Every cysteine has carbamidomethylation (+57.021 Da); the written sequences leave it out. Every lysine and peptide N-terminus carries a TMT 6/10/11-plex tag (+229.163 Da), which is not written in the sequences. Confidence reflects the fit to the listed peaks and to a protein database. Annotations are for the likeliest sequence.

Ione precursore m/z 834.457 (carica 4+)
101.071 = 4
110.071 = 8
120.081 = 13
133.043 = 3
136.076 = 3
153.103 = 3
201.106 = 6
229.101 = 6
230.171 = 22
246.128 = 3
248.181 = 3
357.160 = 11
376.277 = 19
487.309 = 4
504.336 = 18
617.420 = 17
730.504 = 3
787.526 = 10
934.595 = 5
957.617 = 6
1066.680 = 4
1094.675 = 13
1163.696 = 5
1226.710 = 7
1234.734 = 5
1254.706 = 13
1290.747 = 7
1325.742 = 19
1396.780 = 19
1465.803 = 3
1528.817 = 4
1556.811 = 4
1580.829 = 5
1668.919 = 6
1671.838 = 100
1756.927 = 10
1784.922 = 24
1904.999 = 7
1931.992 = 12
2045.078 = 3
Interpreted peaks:
* 376.277 = y(1) +K
* 504.336 = y(2) +Q
* 617.420 = y(3) +I
* 730.504 = y(4) +I
* 787.526 = y(5) +G
* 934.595 = y(6) +F
* 1290.747 = y(9) +PMQ
* 957.617 = b(5)
* 1094.675 = b(6) +H
* 1254.706 = b(7) +C
* 1325.742 = b(8) +A
* 1396.780 = b(9) +A
* 1556.811 = b(10) +C
* 1671.838 = b(11) +D
* 1784.922 = b(12) +L
* 1931.992 = b(13) +F
* 2045.078 = b(14) +I
* 487.309 = y(2)-NH3
* 1066.680 = a(6)
* 1226.710 = a(7)
* 1528.817 = a(10)
* 1756.927 = a(12)
* 201.106 = internal PM-CO
* 229.101 = internal PM
* 357.160 = internal PMQ
* 101.071 = immonium Q
* 110.071 = immonium H
* 120.081 = immonium F
* 133.043 = immonium C(cam)
* 230.171 = cleaved tag
Possible peptides: {"KVEAAHCAACDLFIPMQFGIIQK": "99%"}
Molecular formula: C142[13C]12H247N34[15N]3O38S3 | Calculated monoisotopic mass: 3333.8009 Da | Cleavages seen: 16 of 22 | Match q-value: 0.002 | Protein match: A-kinase anchor protein 8-like (AKAP8L, Q9ULX6) | Protein positions: 478-500 | Order not shown by the fragments: K1-A5, P15-Q17

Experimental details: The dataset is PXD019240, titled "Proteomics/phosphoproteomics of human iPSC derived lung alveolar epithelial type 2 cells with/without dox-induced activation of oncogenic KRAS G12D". The specimen is from Homo sapiens. Experimental condition: strain: iPSC line with NKX2-1 GFP and SFTPC tdTomato reporters; material: iPSC-derived alveolar epithelial type 2 cells; genotype: doxycycline-inducible KRAS G12D in AAVS1; extract: whole proteome; tmt mix: doxycycline vs vehicle. The peptides come from proteins digested with trypsin. For these measurements the instrument was Q Exactive HF-X. Fragment m/z values are singly charged equivalents where a charge could be assigned, and as recorded otherwise.